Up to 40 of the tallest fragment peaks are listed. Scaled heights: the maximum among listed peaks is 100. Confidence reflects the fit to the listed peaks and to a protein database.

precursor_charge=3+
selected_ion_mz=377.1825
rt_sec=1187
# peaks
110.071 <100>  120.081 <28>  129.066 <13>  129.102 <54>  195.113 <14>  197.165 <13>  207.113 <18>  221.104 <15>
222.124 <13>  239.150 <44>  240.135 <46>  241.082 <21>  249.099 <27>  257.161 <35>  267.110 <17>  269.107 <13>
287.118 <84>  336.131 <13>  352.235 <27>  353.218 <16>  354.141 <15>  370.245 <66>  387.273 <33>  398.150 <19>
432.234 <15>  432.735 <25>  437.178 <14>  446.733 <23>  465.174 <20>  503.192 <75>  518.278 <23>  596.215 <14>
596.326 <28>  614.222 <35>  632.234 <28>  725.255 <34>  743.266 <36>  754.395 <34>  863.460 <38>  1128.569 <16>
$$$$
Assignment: KQIQESEHM
Posterior probability: 99%
Mods: none | Theoretical neutral mass: 1128.5234 Da | Error: +2.0 ppm | Explained intensity: 60% | Source protein: Myosin light chain kinase, smooth muscle (MYLK, Q15746) | Neutral mass: 1128.526 Da
What each peak is: y2 (287.118), y4 (503.192), y5 (632.234), b2 (257.161), b3 (370.245), y2-H2O (269.107), y3-H2O (398.150), y5-H2O (614.222), y6-NH3 (743.266), b2-H2O (239.150), b2-NH3 (240.135), b2-H2O++ (120.081), b3-H2O (352.235), b3-NH3 (353.218), int. EH-H2O (249.099), int. EH (267.110), int. SEH-H2O (336.131), int. SEH (354.141), imm(H) (110.071)

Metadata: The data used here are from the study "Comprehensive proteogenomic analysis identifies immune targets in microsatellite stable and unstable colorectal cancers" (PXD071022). Species of origin: Homo sapiens. Sample details: material: primary tumor tissue (colon); clinical group: mucinous adenocarcinoma; extract: HLA class I peptides (W6/32 immunoprecipitation). Data were acquired on peptides that had not been treated with a protease. The spectra were recorded on Orbitrap Ascend.